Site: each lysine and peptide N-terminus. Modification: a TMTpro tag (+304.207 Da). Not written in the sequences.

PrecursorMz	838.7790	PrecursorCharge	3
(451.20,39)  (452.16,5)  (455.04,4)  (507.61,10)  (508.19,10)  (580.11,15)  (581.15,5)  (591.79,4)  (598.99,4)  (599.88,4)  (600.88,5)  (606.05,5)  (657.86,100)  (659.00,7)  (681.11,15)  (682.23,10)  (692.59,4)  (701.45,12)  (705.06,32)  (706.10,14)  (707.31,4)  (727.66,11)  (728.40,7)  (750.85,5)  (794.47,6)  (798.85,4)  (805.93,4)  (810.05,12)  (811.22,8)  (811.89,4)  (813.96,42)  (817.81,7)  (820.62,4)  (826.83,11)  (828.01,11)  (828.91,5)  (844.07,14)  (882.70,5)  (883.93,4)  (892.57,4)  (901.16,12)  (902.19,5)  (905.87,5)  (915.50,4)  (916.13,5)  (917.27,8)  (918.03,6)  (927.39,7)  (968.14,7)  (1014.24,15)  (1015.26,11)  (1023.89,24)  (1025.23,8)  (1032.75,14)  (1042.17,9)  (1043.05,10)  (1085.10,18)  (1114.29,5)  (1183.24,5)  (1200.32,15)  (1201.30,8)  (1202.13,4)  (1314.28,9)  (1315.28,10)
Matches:
1. DADVPVISNVSADVM[Oxidation]TEK	0.99
Modifications: oxidation on M15
Precursor mass error: -1.1 ppm
Matched intensity: 57%
Measured neutral mass: 2513.315 Da
What each peak is: 451.20 [y1] | 580.11 [y2] | 681.11 [y3] | 927.39 [y5] | 1042.17 [y6] | 1200.32 [y8] | 750.85 [y11++] | 606.05 [b3] | 705.06 [b4] | 901.16 [b6] | 1014.24 [b7] | 507.61 [b7++] | 1314.28 [b10] | 657.86 [b10++] | 701.45 [b11++] | 844.07 [b14++] | 917.27 [b15++] | 1032.75 [b17++] | 1025.23 [y6-NH3] | 727.66 [b12-H2O++] | 452.16 [y1 isotope] | 581.15 [y2 isotope] | 706.10 [b4 isotope] | 902.19 [b6 isotope] | 1015.26 [b7 isotope] | 1201.30 [y8 isotope]

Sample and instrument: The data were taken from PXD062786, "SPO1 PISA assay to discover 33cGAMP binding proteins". The biological material was derived from Bacillus phage SPO1. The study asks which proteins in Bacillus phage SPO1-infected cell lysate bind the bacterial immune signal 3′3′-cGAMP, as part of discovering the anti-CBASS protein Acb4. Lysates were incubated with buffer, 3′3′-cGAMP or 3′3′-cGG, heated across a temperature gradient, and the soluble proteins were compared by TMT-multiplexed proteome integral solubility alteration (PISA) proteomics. Experimental condition: material: phage-infected cell lysate; extract: soluble protein after heat treatment (PISA); multiplexed conditions: buffer control, 3′3′-cGAMP 200 µM, 3′3′-cGG 200 µM; heat gradient 48–58 °C. The protease here was trypsin. Instrument used: Orbitrap Eclipse. Fragmentation used: CID. MS2 resolution: low (0.5 m/z tolerance).